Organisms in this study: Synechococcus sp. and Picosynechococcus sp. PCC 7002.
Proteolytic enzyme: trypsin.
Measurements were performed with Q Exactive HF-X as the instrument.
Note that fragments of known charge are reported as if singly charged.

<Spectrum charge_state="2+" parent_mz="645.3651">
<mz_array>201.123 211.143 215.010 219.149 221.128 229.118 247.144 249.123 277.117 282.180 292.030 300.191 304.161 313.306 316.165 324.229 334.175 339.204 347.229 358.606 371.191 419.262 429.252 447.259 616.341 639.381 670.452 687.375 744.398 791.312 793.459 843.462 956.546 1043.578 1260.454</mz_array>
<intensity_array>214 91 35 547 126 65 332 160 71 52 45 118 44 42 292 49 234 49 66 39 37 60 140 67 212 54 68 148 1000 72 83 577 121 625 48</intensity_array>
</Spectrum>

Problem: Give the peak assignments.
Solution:
201.123	int SL
219.149	a2
247.144	b2
282.180	int VSL-H2O
300.191	int VSL
304.161	y2
316.165	b3-H2O
334.175	b3
419.262	a4
429.252	b4-H2O
447.259	b4
616.341	y6
687.375	y7
744.398	y8
843.462	y9
956.546	y10
1043.578	y11

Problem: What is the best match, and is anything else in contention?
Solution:
1. FVSLVGAGAALER, probability 99%

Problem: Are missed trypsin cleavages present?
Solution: No.

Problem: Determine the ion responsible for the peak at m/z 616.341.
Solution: m/z 616.341 corresponds to y6, i.e. the last 6 residues (GAALER), charge 1+.

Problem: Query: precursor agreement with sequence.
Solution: Theoretical m/z = 645.3642, thus error = +1.3 ppm.

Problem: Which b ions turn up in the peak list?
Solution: b2, b3 and b4.